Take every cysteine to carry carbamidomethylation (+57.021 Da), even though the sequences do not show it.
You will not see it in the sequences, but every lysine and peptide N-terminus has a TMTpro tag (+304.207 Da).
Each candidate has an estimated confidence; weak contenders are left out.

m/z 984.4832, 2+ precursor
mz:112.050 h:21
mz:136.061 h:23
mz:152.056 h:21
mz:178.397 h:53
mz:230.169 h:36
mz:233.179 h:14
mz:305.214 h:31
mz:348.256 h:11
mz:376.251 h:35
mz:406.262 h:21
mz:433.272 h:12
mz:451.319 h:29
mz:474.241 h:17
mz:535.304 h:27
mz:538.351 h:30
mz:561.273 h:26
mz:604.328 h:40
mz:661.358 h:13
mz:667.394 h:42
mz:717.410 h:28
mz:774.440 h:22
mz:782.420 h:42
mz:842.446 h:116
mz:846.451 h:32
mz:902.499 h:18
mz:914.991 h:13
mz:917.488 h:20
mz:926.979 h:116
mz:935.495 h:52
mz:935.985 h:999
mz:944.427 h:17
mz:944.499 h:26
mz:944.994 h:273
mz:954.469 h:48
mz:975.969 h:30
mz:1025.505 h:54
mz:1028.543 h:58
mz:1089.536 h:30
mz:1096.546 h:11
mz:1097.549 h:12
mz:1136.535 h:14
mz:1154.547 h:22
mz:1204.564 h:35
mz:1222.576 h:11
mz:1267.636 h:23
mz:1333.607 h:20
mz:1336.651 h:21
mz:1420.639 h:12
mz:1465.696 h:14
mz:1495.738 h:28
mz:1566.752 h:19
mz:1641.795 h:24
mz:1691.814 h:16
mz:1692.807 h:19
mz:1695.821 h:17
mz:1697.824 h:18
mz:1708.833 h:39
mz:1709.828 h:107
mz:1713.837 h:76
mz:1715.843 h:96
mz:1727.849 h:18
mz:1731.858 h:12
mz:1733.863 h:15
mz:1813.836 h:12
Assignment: AGGGGGLGAGS[Phospho]PALSGGQGR
Certainty: 90%
Calculated mass: 1966.9547 Da
Mass error: -1.4 ppm
Share of listed intensity explained: 14%
Bond coverage: 8 of 19
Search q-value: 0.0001
From protein: Ras-related protein Rab-12 (RAB12, Q6IQ22)
Position in protein: 11-30
Precursor neutral mass: 1966.952 Da
Marked peaks: y9 842.446, b11-H3PO4 1028.543, precursor-H3PO4++ 935.495, b1 376.251, whole tag 305.214, precursor-NH3++ 975.969, y6 561.273, b7 774.440, b9 902.499, y5 474.241, b6 661.358, y13-H3PO4 isotope 1097.549, b2 433.272, a1 348.256, y13-H3PO4 1096.546

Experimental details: Sample origin: Homo sapiens. Urea lysis, reduction/alkylation, LysC/trypsin digestion, TMTpro-18plex labelling, Fe-NTA phosphopeptide enrichment (mini-phos), StageTip desalting; nanoLC on Accucore C18 column, Orbitrap Fusion Lumos with FAIMSpro, high-resolution MS2. The sample: extract: phosphopeptide enrichment (Fe-NTA). The protein sample was treated with trypsin for digestion. The peptide ions were fragmented by HCD; the mass spectrometer was Orbitrap Fusion Lumos.